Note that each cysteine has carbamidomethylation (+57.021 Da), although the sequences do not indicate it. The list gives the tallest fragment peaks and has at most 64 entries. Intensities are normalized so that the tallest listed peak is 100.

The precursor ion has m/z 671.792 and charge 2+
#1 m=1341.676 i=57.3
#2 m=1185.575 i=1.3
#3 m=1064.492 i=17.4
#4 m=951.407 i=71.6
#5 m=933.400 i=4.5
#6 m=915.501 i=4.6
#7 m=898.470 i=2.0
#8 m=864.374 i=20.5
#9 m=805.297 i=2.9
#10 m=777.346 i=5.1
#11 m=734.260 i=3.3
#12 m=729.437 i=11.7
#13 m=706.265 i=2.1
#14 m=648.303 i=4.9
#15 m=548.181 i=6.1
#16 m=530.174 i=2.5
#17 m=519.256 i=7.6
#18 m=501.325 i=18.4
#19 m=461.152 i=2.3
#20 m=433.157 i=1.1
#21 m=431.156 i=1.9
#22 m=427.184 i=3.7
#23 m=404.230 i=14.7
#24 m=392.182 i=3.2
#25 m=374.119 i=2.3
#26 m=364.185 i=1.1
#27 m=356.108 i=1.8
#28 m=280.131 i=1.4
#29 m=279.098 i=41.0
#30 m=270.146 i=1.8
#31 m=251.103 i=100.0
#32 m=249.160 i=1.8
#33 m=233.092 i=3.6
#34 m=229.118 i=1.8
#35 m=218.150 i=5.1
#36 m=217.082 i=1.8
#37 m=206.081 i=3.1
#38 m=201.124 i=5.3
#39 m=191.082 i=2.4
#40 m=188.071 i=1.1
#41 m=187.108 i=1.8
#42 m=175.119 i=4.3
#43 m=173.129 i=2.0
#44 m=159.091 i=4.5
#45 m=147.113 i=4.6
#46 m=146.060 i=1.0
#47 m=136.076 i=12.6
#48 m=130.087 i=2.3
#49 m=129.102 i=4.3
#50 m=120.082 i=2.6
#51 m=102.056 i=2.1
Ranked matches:
#1 DYISSEEDWAK [99%]
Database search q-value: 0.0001; Taxon: Verticillium dahliae; Observed mass: 1341.569 Da; Order not fixed by the main ion series: D1-Y2
Ions assigned:
ion	m/z
imm. E	102.06
y1-H2O	129.10
y1-NH3	130.09
imm. Y	136.08
y1	147.11
imm. W	159.09
y2-NH3	201.12
internal-SE	217.08
y2	218.15
a2	251.10
b2	279.10
internal-EED-H2O	356.11
a3	364.19
internal-EED	374.12
b3	392.18
y3	404.23
internal-EDW	431.16
internal-SSEE	433.16
internal-SEED	461.15
y4	519.26
y5	648.30
y6	777.35
y7	864.37
y8-H2O	933.40
y8	951.41
y9	1064.49

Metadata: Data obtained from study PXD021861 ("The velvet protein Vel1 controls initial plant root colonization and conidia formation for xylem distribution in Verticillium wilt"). The biological material was derived from Verticillium dahliae JR2. The sample: strain: JR2; material: mycelium; medium: potato dextrose medium; time: 72 h growth; extract: GFP-Trap affinity pull-down. Proteins were subjected to digestion with trypsin. Mass spectrometer used: Q Exactive HF. The software merged each recognised isotope cluster into one peak at charge 1.